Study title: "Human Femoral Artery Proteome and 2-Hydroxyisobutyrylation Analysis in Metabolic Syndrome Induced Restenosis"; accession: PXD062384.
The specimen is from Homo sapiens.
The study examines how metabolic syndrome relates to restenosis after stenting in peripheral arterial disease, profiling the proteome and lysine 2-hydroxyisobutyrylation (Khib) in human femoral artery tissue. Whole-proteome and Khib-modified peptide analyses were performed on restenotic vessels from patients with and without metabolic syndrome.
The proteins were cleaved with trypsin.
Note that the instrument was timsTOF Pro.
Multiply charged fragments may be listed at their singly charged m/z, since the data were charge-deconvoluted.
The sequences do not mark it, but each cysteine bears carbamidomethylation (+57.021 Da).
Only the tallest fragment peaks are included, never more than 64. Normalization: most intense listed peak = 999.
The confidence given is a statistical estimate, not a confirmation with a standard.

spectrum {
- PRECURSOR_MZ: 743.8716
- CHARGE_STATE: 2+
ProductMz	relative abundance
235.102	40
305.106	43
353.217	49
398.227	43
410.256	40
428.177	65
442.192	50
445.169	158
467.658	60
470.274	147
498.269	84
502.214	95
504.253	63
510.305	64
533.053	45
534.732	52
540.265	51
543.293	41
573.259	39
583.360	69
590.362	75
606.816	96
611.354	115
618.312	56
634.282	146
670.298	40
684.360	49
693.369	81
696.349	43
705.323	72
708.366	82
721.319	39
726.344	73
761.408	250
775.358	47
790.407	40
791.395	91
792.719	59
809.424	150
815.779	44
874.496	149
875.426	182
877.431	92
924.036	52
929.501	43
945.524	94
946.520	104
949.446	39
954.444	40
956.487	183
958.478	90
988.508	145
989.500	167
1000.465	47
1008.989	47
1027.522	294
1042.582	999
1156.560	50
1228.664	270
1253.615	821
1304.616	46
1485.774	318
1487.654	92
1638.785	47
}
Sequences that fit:
  EEWPALGDSEILK | 0.90
Modified residues: none
Chemical formula: C67H103N15O23
Bonds covered: 5 of 12
Protein match: Dystrophin (DMD, P11532)
Position in protein: 1073-1085
Taxon: Homo sapiens
Order taken from the database: G7-K13
Assignments: 761.408: y7, 874.496: y8, 945.524: y9, 1042.582: y10, 1228.664: y11, 445.169: b3, 726.344: b6, 946.520: y9 iso1